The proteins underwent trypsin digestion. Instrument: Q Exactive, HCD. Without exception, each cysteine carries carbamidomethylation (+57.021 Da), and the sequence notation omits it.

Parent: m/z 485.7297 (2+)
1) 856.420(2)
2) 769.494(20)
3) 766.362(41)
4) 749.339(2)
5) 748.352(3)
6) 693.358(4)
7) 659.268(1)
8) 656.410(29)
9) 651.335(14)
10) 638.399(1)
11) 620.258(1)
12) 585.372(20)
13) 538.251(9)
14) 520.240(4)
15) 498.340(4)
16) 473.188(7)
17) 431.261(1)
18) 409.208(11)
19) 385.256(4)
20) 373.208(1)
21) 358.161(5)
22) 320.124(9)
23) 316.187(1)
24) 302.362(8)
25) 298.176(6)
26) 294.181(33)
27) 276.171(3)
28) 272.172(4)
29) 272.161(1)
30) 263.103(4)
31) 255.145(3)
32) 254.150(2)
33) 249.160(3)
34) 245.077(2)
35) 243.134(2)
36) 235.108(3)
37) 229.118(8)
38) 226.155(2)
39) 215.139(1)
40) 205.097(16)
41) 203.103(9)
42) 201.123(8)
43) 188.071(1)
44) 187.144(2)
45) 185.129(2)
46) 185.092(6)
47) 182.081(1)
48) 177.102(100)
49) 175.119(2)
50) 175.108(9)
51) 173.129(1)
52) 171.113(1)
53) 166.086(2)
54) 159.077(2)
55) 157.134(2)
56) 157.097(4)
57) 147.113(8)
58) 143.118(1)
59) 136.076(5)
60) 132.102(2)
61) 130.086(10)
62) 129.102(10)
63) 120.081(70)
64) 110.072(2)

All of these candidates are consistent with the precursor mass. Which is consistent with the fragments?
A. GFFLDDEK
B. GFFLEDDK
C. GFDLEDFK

Final answer: C, GFDLEDFK.

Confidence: 99%
Assigned peaks: immonium F at 120.081, y1-H2O at 129.102, y1-NH3 at 130.086, y1 at 147.113, a2 at 177.102, internal-DL-CO at 201.123, b2 at 205.097, internal-LE-CO at 215.139, internal-DL at 229.118, internal-FD-CO at 235.108, internal-LE at 243.134, internal-ED at 245.077, internal-FD at 263.103, y2-H2O at 276.171, y2 at 294.181, b3 at 320.124, internal-DLE at 358.161, y3 at 409.208, internal-DLED at 473.188, y4-H2O at 520.240, y4 at 538.251, y5 at 651.335, b6-H2O at 659.268, y6-H2O at 748.352, y6-NH3 at 749.339, y6 at 766.362
Further peaks fit a co-eluting peptide: TTIASLLPR/2 at m/z 486.30, with y1 at 175.119, b2 at 203.103, y2 at 272.172, b3 at 316.187, y3 at 385.256, y4 at 498.340, y5 at 585.372, y6 at 656.410, y7 at 769.494